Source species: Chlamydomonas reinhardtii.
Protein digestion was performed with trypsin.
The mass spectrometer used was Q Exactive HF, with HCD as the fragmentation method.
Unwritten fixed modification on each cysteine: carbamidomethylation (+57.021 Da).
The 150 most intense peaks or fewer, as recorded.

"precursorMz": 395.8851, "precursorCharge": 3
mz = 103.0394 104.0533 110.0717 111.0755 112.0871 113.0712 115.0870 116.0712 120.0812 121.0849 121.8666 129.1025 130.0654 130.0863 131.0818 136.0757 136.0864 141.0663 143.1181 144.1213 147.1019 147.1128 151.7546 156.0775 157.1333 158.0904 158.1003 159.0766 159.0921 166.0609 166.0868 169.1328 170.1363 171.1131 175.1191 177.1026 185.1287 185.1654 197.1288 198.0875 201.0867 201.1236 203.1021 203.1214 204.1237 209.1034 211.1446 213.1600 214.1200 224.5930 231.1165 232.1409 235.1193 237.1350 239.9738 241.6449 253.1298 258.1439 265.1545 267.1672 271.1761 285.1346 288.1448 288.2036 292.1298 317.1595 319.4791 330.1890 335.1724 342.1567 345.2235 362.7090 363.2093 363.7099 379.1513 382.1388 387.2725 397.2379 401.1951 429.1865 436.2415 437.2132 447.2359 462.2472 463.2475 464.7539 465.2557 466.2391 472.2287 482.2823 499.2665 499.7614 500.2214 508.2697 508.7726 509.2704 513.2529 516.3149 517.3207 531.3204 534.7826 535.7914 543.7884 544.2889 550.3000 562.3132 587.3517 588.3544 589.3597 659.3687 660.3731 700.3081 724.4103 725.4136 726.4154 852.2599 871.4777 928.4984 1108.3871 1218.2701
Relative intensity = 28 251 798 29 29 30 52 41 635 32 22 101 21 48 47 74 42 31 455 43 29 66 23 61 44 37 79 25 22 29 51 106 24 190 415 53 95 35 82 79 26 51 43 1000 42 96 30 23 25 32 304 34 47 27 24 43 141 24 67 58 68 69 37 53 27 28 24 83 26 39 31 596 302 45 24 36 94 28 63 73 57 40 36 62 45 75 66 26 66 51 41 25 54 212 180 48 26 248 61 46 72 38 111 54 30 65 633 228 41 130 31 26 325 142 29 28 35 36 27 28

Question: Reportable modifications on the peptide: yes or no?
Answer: No reportable modification.

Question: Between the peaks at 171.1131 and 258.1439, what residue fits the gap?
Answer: Here the gap is 87.0308, a match for serine (S) with its residue mass of 87.0320.

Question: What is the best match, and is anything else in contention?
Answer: VASGFHAEVLR (99%)

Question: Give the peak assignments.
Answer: immonium H = 110.0717; immonium H 13C = 111.0755; immonium R-NH3 = 112.0871; immonium F = 120.0812; immonium F 13C = 121.0849; internal AS-CO = 131.0818; internal AS-H2O = 141.0663; a2 = 143.1181; a2 13C = 144.1213; y1-NH3 = 158.0904; internal AS = 159.0766; b2 = 171.1131; y1 = 175.1191; internal VL-CO = 185.1654; internal AE = 201.0867; internal HA = 209.1034; internal VL = 213.1600; b3 = 258.1439; y2-NH3 = 271.1761; internal FH = 285.1346; y2 = 288.2036; internal SGF = 292.1298; internal GFH = 342.1567; y6(2+) = 362.7090; y6(2+) 13C = 363.2093; y6(2+) 13C2 = 363.7099; y3 = 387.2725; internal SGFH = 429.1865; y7(2+) = 436.2415; internal HAEV = 437.2132; y8(2+) = 464.7539; y8(2+) 13C = 465.2557; y9-H2O(2+) = 499.2665; y9-NH3(2+) = 499.7614; y9(2+) = 508.2697; y9(2+) 13C = 508.7726; y9(2+) 13C2 = 509.2704; y4 = 516.3149; y4 13C = 517.3207; y10-H2O(2+) = 534.7826; y10(2+) = 543.7884; y10(2+) 13C = 544.2889; y5 = 587.3517; y5 13C = 588.3544; y5 13C2 = 589.3597; y6 = 724.4103; y6 13C = 725.4136; y6 13C2 = 726.4154; y7 = 871.4777; y8 = 928.4984

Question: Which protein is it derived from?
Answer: Dynein heavy chain (CHLRE_01g021950v5, A0A2K3E6A9), residues 924 to 934.

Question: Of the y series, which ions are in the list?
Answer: y1, y2, y3, y4, y5, y6, y7, y8, y9 and y10.

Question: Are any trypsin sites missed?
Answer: Missed cleavages: none.

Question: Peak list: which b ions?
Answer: b2 and b3.